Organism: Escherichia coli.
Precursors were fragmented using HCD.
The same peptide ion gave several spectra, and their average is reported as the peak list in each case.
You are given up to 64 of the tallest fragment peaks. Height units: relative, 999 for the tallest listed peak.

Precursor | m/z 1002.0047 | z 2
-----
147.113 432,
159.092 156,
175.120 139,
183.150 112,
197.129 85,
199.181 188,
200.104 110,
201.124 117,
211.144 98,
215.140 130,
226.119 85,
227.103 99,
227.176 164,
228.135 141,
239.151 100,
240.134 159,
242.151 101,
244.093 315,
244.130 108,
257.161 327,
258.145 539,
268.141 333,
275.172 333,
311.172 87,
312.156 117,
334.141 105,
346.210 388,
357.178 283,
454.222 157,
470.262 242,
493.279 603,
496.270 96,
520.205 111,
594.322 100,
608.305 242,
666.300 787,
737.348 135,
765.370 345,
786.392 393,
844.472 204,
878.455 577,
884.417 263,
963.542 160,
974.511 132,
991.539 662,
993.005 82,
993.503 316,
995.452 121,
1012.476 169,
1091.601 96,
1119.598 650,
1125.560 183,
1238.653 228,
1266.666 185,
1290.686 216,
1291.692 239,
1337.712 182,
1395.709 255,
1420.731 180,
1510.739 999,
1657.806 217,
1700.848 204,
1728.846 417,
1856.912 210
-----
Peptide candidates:
1. Q(-17.03)RWPDVLLQFEDFAQK (prob. 0.99)
Calculated monoisotopic mass: 2001.9949 Da
Share of listed intensity explained: 77%
Cleavages seen: 13 of 15
Protein's organism: Escherichia coli
Fragment matches: y1 = 147.113; imm W = 159.092; internal-LL-CO = 199.181; internal-AQ = 200.104; internal-LL = 227.176; internal-LQ = 242.151; y2-H2O = 257.161; y2-NH3 = 258.145; b2 = 268.141; y2 = 275.172; internal-PDV = 312.156; internal-DFA = 334.141; y3 = 346.210; b3 = 454.222; y4 = 493.279; b8(2+) = 496.270; internal-QFED = 520.205; y5 = 608.305; b5 = 666.300; y6 = 737.348; b6 = 765.370; b7 = 878.455; y7 = 884.417; a8 = 963.542; b8-NH3 = 974.511; b8 = 991.539; p-H2O(2+) = 993.005; p-NH3(2+) = 993.503; y8-NH3 = 995.452; y8 = 1012.476; a9 = 1091.601; b9 = 1119.598; y9 = 1125.560; y10 = 1238.653; b10 = 1266.666; y11 = 1337.712; b11 = 1395.709; b12 = 1510.739; b13 = 1657.806; a14 = 1700.848; b14 = 1728.846; b15 = 1856.912